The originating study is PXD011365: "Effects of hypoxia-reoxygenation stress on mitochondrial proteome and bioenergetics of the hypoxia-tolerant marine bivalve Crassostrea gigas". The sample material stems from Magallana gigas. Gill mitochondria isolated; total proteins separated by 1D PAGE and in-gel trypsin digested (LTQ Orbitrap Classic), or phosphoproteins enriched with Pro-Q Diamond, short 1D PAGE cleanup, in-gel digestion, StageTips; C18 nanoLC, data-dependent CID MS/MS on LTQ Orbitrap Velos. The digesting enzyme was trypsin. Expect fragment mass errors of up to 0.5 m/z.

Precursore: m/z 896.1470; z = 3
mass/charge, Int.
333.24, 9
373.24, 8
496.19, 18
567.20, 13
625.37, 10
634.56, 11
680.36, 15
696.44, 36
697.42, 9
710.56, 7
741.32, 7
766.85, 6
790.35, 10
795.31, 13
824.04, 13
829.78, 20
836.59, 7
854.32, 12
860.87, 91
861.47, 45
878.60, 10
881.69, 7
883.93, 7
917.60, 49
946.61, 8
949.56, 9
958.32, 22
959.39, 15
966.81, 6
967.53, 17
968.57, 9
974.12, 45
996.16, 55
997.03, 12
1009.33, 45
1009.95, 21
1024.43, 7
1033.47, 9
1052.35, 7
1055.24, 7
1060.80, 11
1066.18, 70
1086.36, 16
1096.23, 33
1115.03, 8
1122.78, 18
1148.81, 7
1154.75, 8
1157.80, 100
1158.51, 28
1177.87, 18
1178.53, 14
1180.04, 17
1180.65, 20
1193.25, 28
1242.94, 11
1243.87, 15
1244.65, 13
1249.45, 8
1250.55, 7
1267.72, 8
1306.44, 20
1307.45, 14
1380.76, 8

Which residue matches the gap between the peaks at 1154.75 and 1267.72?
The difference is 112.97, which corresponds to leucine or isoleucine (L/I), residue mass 113.08.

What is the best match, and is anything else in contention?
AMVAPLLPLTFILGYQYDLAYGEK 0.99

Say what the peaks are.
1157.80 y20(2+)
996.16 y17(2+)
696.44 b7
1096.23 b20(2+)
1193.25 y21(2+)
958.32 y8
1306.44 y11
1177.87 b21(2+)
496.19 y4
1086.36 y9
680.36 y6
959.39 y8 iso1
1307.45 y11 iso1
567.20 y5
795.31 y7
1060.80 b19(2+)
1242.94 y22(2+)
634.56 b12(2+)
625.37 y10(2+) or b12-H2O(2+)
697.42 b7 iso1
333.24 y3
1249.45 y10
1154.75 b11
1267.72 b12
373.24 b4
946.61 b17(2+)
1380.76 b13
1250.55 y10 iso1
766.85 y13(2+)

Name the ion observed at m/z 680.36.
The peak at m/z 680.36 is y6: the last 6 residues (LAYGEK), charge 1+.

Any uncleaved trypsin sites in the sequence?
Missed sites: 0.

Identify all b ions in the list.
b4, b7, b11, b12, b13, b17, b19, b20 and b21.

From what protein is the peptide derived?
ribonuclease H (CGI_10021260, K1RAT8), residues 81 to 104; it is shared, with other genes numbering 2.